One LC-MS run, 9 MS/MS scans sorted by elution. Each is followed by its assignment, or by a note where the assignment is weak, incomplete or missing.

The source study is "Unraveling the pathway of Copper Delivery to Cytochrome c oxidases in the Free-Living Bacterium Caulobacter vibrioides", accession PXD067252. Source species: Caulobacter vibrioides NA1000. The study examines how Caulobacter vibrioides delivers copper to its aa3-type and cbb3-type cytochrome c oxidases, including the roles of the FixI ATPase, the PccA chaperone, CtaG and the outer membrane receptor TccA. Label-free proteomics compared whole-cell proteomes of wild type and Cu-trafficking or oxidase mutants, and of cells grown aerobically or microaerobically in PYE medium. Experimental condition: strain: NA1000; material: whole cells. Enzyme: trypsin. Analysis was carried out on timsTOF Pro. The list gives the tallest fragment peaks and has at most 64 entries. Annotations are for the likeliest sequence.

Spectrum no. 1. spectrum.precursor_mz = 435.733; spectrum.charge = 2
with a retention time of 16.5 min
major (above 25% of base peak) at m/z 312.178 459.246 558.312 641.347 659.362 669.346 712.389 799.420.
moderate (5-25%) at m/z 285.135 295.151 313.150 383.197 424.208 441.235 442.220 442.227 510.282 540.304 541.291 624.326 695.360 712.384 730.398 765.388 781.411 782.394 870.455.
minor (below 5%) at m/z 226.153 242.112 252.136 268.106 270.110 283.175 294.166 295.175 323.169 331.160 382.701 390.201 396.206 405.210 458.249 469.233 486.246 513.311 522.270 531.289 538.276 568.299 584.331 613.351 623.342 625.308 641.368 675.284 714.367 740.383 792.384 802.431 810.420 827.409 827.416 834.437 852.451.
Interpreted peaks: none made
Putative peptide: no confident match

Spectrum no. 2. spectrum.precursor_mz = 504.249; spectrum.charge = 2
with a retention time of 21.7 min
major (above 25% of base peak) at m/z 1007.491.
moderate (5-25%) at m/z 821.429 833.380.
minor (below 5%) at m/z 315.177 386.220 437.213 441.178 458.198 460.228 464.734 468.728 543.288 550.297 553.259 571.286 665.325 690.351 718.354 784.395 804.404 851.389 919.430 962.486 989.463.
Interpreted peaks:
y3: 437.21
y4: 550.30
y5: 665.33
y6: 821.43
y7 2+: 468.73
b4: 458.20
b5: 571.29
b6: 718.35
b7: 833.38
y6-NH3: 804.40
y7-NH3: 919.43
b4-NH3: 441.18
a3: 315.18
a5: 543.29
precursor: 1007.49
Putative peptide: ADRDIFDR
Est. probability: 99%
Modified residues: none
Share of listed intensity explained: 90%

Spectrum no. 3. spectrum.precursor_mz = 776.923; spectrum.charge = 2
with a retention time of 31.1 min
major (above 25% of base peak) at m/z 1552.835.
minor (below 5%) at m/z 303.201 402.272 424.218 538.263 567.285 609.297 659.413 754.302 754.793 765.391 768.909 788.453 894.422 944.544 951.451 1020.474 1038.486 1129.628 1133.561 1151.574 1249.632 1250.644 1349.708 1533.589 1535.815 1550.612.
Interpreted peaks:
y3: 303.20
y4: 402.27
y7: 659.41
y8: 788.45
y10: 944.54
y12: 1129.63
b4: 424.22
b5: 538.26
b6: 609.30
b8: 765.39
b9: 894.42
b10: 951.45
b11: 1038.49
b12: 1151.57
b13: 1250.64
b14: 1349.71
b11-H2O: 1020.47
b12-H2O: 1133.56
precursor: 1552.84
Putative peptide: QIAE[Dehydrated]NAGVEGSIVVGK
Est. probability: 85%
Next best: other [15%]
Modified residues: dehydration on E4
Share of listed intensity explained: 90%

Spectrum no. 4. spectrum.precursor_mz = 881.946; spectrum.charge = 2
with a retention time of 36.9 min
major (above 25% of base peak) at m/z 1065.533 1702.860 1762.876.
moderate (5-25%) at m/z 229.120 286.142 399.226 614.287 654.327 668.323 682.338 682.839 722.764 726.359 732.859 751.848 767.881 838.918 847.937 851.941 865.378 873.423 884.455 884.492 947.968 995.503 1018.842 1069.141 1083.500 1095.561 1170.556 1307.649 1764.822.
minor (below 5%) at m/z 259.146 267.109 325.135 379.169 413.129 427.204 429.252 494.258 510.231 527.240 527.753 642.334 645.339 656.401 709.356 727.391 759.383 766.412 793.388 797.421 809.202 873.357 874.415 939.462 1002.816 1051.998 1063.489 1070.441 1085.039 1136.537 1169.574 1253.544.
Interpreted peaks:
y6: 682.34
y9: 939.46
y11: 1095.56
y13: 1307.65
y13 2+: 654.33
y14 2+: 682.84
y16 2+: 767.88
b2: 229.12
b3: 286.14
b4: 399.23
b7: 668.32
y16-NH3 2+: 759.38
precursor-NH3 2+: 873.42
precursor: 1762.88
Putative peptide: IDGLGPDGVSAVSYEVGK
Est. probability: 80%
Next best: other [20%]

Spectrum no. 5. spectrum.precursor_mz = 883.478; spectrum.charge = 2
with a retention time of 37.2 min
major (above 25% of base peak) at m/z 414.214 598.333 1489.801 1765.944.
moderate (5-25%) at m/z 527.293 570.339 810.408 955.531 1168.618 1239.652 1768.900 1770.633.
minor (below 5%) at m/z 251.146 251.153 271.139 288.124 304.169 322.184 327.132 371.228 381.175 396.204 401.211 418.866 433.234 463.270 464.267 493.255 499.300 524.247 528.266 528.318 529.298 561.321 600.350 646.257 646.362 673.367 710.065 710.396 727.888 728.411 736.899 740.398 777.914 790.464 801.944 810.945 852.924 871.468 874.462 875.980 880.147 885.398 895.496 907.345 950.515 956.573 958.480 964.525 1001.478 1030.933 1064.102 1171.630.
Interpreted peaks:
y11: 1168.62
y12: 1239.65
y14: 1489.80
y15 2+: 801.94
b3: 414.21
b4: 527.29
b5: 598.33
b7: 810.41
y14-NH3 2+: 736.90
b3-H2O: 396.20
a4: 499.30
a5: 570.34
precursor-H2O 2+: 874.46
precursor: 1765.94
HLA internal: 322.18
APDP internal: 381.18
Putative peptide: YLHLAPDPAQTEGLLK
Est. probability: 85%
Next best: other [15%]
Modified residues: none
Share of listed intensity explained: 68%

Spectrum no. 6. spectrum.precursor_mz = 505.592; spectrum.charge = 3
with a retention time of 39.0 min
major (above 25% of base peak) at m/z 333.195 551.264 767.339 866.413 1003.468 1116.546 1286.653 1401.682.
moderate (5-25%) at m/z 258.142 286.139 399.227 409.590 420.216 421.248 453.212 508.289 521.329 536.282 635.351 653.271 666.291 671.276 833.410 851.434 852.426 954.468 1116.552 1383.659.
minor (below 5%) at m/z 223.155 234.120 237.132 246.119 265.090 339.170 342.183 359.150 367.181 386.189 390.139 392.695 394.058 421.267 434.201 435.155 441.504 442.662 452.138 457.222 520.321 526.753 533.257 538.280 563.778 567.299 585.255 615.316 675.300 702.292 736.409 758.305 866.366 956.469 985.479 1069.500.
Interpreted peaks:
y2: 333.20
y4: 551.26
y5: 666.29
y6: 767.34
y7: 866.41
y8: 1003.47
y9: 1116.55
y10 2+: 615.32
y11: 1286.65
y12: 1401.68
b3: 286.14
b4: 399.23
y4-H2O: 533.26
y12-H2O: 1383.66
a3: 258.14
HV internal: 237.13
TDMS internal: 435.16
HVTD internal: 453.21
Putative peptide: IDGLLHVTDMSWK
Est. probability: 99%
Modified residues: none
Share of listed intensity explained: 59%

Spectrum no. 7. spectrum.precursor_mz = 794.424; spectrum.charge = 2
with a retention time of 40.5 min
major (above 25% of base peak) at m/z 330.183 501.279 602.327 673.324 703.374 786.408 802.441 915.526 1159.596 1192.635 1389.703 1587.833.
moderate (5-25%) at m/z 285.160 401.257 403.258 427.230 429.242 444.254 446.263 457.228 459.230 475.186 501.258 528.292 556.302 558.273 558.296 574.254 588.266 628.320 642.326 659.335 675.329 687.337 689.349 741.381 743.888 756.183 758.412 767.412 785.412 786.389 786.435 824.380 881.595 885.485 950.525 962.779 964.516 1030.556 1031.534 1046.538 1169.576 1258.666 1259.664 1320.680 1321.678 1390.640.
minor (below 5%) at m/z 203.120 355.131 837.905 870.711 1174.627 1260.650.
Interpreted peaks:
y4: 444.25
y5: 501.28
y6: 602.33
y7: 703.37
y8: 802.44
y9: 915.53
y10: 1030.56
y11: 1159.60
y12: 1258.67
y13: 1389.70
b3: 330.18
b5: 558.30
b6: 673.32
b7: 786.41
y4-NH3: 427.23
a7: 758.41
precursor-H2O 2+: 785.41
precursor: 1587.83
VEDI internal: 457.23
VMVE internal: 459.23
MVED internal: 475.19
y12 isotope: 1259.66
Putative peptide: VVMVEDIVTTGLS[Dehydrated]SR
Est. probability: 45%
Next best: VVMVEDIVTTGLSS[Dehydrated]R [45%]; other [10%]

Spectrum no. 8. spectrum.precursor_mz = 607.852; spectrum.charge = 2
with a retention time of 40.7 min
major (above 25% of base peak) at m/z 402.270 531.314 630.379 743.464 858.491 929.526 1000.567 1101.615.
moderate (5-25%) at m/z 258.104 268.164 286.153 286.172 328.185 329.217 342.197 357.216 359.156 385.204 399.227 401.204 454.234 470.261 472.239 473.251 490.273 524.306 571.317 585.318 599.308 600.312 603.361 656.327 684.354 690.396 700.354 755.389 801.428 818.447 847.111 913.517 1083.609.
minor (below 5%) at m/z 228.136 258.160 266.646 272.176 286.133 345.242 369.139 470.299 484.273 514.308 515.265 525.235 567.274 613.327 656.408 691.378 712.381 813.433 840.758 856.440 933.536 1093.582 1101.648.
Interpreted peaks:
y4: 402.27
y5: 531.31
y6: 630.38
y7: 743.46
y8: 858.49
y9: 929.53
y10: 1000.57
y11: 1101.62
b3: 286.17
b4: 357.22
b5: 472.24
b6: 585.32
b8: 813.43
y11-H2O: 1083.61
b3-H2O: 268.16
b5-H2O: 454.23
a4: 329.22
DLV internal: 328.19
TAAD internal: 359.16
VEGV internal: 385.20
Putative peptide: ITAADLVEGVVK
Est. probability: 99%
Modified residues: none
Share of listed intensity explained: 65%

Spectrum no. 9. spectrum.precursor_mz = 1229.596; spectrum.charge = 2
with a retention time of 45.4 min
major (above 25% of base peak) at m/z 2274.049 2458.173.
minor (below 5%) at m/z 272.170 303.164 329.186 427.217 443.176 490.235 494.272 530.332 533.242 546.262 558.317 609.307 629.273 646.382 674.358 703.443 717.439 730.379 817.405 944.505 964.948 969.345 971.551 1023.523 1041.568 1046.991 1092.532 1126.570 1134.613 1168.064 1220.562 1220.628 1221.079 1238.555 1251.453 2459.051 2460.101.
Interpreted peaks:
y4: 494.27
y5: 609.31
y11: 1220.63
y20: 2274.05
b7: 730.38
b8: 817.41
b11: 1238.56
b11-H2O: 1220.56
precursor-NH3 2+: 1221.08
precursor: 2458.17
EESP internal: 443.18
Putative peptide: LAPYLDGSYEESPSNLLDFATR
Est. probability: 90%
Modified residues: none
Share of listed intensity explained: 75%